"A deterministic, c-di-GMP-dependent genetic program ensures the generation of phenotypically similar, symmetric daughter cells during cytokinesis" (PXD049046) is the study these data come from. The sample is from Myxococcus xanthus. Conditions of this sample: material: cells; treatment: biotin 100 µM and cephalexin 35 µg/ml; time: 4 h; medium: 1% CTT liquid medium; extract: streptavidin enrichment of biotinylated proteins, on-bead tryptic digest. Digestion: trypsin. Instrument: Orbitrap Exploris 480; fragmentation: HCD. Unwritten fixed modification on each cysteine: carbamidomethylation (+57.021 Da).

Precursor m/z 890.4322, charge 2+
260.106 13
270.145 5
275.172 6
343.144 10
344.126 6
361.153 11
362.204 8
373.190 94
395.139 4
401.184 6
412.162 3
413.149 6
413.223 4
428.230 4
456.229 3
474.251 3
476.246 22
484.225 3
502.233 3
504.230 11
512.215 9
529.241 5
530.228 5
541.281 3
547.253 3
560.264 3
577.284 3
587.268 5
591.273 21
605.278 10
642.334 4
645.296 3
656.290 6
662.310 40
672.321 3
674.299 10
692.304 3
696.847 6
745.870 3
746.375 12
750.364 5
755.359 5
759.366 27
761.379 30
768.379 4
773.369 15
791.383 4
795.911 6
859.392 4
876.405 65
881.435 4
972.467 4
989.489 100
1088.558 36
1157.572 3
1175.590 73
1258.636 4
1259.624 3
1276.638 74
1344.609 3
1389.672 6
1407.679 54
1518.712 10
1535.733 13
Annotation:
mz,ion
275.172,y3 +GAK
362.204,y4 +S
476.246,y5 +N
591.273,y6 +D
662.310,y7 +A
761.379,y8 +V
876.405,y9 +D
989.489,y10 +L
1088.558,y11 +V
1175.590,y12 +S
1276.638,y13 +T
1407.679,y14 +M
1535.733,y15 +Q
768.379,y15 2+
373.190,b3 +MIQ
504.230,b4 +M
605.278,b5 +T
692.304,b6 +S
791.383,b7 +V
972.467,y10-NH3
1157.572,y12-H2O
1258.636,y13-H2O
1389.672,y14-H2O
1518.712,y15-NH3
759.366,y15-H2O 2+
587.268,b5-H2O
674.299,b6-H2O
773.369,b7-H2O
577.284,a5
881.435,prec-H2O 2+
260.106,int(QM)
343.144,int(QMT-H2O)
361.153,int(QMT)
Best match: MIQMTSVLDVADNSGAK
Estimated confidence: secure, 99%
Modified residues: none
Elemental formula: C73H126N20O27S2
Calculated mass: 1778.8543 Da
Matched intensity: 85%
Species: Myxococcus xanthus
Order not shown by the fragments: M1-I2, G15-K17